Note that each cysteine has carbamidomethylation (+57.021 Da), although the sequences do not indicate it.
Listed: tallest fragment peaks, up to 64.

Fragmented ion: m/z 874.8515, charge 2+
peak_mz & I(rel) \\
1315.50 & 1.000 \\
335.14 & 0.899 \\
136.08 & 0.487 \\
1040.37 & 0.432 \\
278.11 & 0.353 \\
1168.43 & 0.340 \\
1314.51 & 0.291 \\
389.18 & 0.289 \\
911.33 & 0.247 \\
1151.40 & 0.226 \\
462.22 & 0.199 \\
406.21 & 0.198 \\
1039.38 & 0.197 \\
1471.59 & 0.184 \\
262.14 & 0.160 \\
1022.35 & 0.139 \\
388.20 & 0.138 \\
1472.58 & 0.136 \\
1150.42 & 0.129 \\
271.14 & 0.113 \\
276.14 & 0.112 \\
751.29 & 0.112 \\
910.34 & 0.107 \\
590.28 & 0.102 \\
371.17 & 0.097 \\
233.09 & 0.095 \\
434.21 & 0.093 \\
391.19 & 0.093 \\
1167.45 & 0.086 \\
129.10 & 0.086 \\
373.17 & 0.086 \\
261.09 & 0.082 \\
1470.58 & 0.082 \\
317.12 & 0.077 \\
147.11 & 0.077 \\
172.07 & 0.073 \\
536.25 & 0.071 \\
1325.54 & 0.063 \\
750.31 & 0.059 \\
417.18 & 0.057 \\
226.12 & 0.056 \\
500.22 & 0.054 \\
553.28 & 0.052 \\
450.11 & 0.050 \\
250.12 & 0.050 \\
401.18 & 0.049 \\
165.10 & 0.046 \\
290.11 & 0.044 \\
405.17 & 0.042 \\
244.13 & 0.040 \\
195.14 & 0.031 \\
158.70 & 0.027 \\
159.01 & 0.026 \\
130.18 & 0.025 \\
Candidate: FYNKSEDDDEPDM(+15.99)K (60%)
Measured neutral mass: 1747.688 Da
What each peak is: y1-H2O (129.10); imm. Y (136.08); y1 (147.11); y2-H2O (276.14); b4-NH3 (536.25); b4 (553.28)

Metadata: Proteolysis was carried out with trypsin. Source instrument: Q Exactive.